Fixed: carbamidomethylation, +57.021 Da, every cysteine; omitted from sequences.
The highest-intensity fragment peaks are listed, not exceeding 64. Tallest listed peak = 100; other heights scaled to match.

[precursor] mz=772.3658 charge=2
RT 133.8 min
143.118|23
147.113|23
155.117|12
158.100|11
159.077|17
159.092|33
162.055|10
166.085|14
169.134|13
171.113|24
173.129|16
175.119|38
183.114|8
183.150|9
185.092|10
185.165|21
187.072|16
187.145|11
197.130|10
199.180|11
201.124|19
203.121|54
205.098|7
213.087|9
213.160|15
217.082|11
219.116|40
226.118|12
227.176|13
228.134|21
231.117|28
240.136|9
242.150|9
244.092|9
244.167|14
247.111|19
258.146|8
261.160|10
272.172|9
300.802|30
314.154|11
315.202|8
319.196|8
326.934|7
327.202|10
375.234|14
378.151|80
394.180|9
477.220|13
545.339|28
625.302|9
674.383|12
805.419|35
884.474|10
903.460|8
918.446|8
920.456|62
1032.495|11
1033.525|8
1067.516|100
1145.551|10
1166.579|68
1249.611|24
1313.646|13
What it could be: {"MVM(+15.99)VFDMEGLSLR": 0.50, "M(+15.99)VMVFDMEGLSLR": 0.40}
Fragment matches for the leading candidate: 1067.516 y9; 378.151 b3; 1166.579 y10; 920.456 y8; 203.121 a2; 219.116 internal VM(+15.99)-CO; 175.119 y1; 805.419 y7; 231.117 b2; 545.339 y5; 171.113 internal GL; 143.118 internal GL-CO; 247.111 internal VM(+15.99); 201.124 internal LS; 159.077 internal EG-CO; 187.072 internal EG; 173.129 internal LS-CO; 375.234 y3; 477.220 b4; 674.383 y6; 314.154 b3-CH4SO; 394.180 internal M(+15.99)VF; 240.136 internal GLS-H2O; 258.146 internal GLS; 183.114 internal LS-H2O

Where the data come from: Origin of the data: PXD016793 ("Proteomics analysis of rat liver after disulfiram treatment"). The specimen is from Rattus norvegicus. Sample details: strain: Sprague-Dawley; material: liver; treatment: disulfiram; dose: 100 mg/kg body weight; medium: standard diet; time: 12 weeks. Proteins were cut into peptides with trypsin. Recorded with HCD fragmentation (instrument: Q Exactive).